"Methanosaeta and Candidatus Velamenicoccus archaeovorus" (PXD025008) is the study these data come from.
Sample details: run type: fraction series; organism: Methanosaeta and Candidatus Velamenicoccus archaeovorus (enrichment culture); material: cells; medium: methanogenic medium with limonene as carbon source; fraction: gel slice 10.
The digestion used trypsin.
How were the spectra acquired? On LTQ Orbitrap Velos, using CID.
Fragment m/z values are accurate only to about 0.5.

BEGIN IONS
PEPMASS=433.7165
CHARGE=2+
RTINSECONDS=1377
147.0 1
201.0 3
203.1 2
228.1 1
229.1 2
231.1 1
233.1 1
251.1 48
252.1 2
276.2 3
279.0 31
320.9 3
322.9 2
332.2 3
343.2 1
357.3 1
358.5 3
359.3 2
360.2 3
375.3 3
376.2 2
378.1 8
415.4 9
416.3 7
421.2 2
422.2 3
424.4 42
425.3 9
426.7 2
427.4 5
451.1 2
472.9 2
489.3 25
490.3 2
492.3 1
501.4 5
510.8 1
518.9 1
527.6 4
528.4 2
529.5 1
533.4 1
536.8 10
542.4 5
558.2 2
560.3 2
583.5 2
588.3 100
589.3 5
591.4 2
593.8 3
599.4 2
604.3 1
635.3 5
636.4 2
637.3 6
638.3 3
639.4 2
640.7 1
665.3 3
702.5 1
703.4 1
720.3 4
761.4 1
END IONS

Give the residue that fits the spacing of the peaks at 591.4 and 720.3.
Delta = 128.9; match: glutamate (E) (residue mass 129.0).

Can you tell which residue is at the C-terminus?
Lysine, K.

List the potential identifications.
DYVNVEK, probability 99%

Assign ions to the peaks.
588.3 is y5, 251.1 is a2, 424.4 is precursor-18^2+, 279.0 is b2, 489.3 is y4, 378.1 is b3, 589.3 is y5 isotope, 720.3 is b6, 360.2 is b3-18, 375.3 is y3, 276.2 is y2, 591.4 is b5, 490.3 is y4 isotope

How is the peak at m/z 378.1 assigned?
The signal at m/z 378.1 is annotated b3: the first 3 residues (DYV), charge 1+.

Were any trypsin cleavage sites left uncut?
The peptide contains none.